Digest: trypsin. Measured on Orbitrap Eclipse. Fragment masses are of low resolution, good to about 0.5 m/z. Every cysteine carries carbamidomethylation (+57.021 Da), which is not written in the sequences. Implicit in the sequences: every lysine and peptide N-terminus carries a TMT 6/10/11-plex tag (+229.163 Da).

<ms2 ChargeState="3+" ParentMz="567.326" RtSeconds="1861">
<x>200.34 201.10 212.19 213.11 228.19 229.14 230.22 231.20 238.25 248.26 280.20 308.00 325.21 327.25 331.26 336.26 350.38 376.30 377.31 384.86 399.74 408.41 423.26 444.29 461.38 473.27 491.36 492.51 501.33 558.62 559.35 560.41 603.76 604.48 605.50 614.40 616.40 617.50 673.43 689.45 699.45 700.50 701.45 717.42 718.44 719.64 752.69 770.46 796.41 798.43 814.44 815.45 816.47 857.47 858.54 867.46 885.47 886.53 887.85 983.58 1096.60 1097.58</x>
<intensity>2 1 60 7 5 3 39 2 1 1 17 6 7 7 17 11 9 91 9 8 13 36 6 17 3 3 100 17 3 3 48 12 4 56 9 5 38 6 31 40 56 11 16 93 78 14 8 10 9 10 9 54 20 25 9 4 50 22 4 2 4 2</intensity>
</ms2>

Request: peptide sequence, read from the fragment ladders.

Neutral mass 1698.956 Da (precursor m/z 567.326, 3+).

y series, reading in from the C-terminus, initial value water plus a proton (19.018):
y1 376.30: +357.28 = K(+229.16)
y2 491.36: +115.06 = D
y3 604.48: +113.12 = L/I
y4 718.44: +113.96 = N
y5 815.45: +97.01 = P
y7 983.58: +168.13 = maybe A + P; order not shown
What remains between the final y ion and the whole peptide (MH+)? 716.38 = a gap, left open

b ions in order from the N-terminus, measured from a proton (1.007):
b1 331.26: +330.25 = T with the terminal +229.16
b2 444.29: +113.03 = L/I
b3 559.35: +115.06 = D
b4 616.40: +57.05 = G
b5 717.42: +101.02 = T
b6 814.44: +97.02 = P
b7 885.47: +71.03 = A
b9 1096.60: +211.13 = maybe N + P; order not shown
Last b ion to whole peptide (MH+, less water): 585.35 = a gap, left open

The peptide matched here is TLDGTPAPNIDK; its mass is calculated as 1698.956 Da. The masses do not tell L from I, so that choice is not read from the ladders.

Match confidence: 0.99
Annotation: {"376.30": "y1", "491.36": "y2", "604.48": "y3", "718.44": "y4", "815.45": "y5", "983.58": "y7", "331.26": "b1", "444.29": "b2", "559.35": "b3", "280.20": "b3(2+)", "616.40": "b4", "717.42": "b5", "814.44": "b6", "885.47": "b7", "1096.60": "b9", "473.27": "y2-18", "701.45": "y4-17", "798.43": "y5-17", "699.45": "b5-18", "796.41": "b6-18", "867.46": "b7-18", "689.45": "a5", "377.31": "y1 M+1", "560.41": "b3 M+1", "617.50": "b4 M+1", "700.50": "b5-18 M+1", "816.47": "y5 M+1", "1097.58": "b9 M+1"}